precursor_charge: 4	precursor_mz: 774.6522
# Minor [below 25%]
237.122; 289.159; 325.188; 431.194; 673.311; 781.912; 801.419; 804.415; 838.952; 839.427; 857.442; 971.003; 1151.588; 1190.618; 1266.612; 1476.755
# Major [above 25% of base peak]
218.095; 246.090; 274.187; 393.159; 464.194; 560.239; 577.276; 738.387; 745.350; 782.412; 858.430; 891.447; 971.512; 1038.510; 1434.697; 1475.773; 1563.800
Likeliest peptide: ENKGDLVTVAETYISPINLFSGTENGKAK
Est. probability: 0.90
Modifications: none
Elemental formula: C136H219N35O47
Theoretical neutral mass: 3094.5823 Da
Share of listed intensity explained: 32%
Bonds covered: 7 of 28
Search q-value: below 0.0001
Precursor neutral mass: 3094.580 Da
Labelled peaks: 738.387 (y14^2) | 781.912 (y15^2) | 782.412 (y15^2 isotope) | 804.415 (y8) | 839.427 (b8-H2O) | 857.442 (b8) | 891.447 (y9) | 1038.510 (y10) | 1151.588 (y11) | 1475.773 (y14)

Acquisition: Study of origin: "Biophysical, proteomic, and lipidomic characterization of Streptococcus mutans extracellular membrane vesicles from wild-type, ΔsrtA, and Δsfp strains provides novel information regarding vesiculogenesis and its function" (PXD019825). The sample derives from Streptococcus mutans serotype C. Conditions of this sample: material: cytoplasmic membrane; medium: Terleckyj defined medium; genotype: sfp deletion. Proteins were subjected to digestion with trypsin. The spectra were recorded on Q Exactive HF.